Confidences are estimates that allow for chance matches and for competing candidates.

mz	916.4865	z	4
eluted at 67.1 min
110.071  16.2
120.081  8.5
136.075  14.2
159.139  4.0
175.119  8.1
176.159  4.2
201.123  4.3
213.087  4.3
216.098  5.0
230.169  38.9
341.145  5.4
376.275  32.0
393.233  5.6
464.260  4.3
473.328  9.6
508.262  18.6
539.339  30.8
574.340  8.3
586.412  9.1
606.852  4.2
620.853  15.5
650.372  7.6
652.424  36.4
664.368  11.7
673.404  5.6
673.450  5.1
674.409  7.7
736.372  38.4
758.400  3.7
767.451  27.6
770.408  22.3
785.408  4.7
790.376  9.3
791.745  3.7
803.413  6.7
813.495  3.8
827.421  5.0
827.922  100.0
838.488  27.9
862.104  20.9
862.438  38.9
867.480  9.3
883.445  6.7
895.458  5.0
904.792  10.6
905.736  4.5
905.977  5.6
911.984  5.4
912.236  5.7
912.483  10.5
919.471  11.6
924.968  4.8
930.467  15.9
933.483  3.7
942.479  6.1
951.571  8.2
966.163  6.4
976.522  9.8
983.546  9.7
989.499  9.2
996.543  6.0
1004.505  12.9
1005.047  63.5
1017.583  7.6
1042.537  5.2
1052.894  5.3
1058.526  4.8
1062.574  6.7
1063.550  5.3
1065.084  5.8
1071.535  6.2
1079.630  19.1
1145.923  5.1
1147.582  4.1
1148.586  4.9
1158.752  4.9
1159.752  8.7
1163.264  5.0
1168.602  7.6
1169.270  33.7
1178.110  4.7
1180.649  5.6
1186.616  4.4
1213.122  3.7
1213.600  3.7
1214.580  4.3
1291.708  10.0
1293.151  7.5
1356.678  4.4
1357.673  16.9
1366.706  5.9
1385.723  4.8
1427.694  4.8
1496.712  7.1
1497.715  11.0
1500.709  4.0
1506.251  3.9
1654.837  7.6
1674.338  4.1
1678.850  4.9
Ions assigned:
ion	m/z
y1	376.275
y2	539.339
y3	652.424
y4	767.451
y5	838.488
y6	951.571
y7	1079.630
y9	1291.708
y15(2+)	1005.047
y18(2+)	1168.602
y21(3+)	976.522
b1	393.233
b2	508.262
b4	736.372
b5	883.445
b6(2+)	620.853
b7(2+)	664.368
b9(2+)	770.408
b10	1654.837
b10(2+)	827.922
b16(2+)	1186.616
b18(3+)	862.104
b19(2+)	1356.678
b19(3+)	904.792
b20(3+)	942.479
b21(3+)	966.163
b22(2+)	1506.251
b22(3+)	1004.505
y15-NH3(2+)	996.543
b13-NH3(2+)	989.499
parent-H2O(4+)	911.984
parent-NH3(4+)	912.236
int(PD)	213.087
int(PDQ)	341.145
immonium F	120.081
immonium Y	136.075
intact tag	230.169
b18(3+) 13C	862.438
parent-NH3(4+) 13C	912.483
Candidate peptides: {"[TMT6plex]-YDLDFK[TMT6plex]SPDDPSRYITPDQLADLYK[TMT6plex]": "very strong"}
Formula: C159[13C]12H259N34[15N]3O51 | Theoretical neutral mass: 3661.9124 Da | Explained intensity: 63% | Bonds covered: 16 of 24 | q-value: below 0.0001 | From protein: Alpha-enolase (Eno1, P17182)

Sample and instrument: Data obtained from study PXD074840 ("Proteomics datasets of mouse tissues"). Species: Mus musculus. Conditions of this sample: strain: C57BL/6N; sex: male and female mixed in TMT set. Peptides were generated by digestion with trypsin. Instrument: Orbitrap Exploris 240, HCD.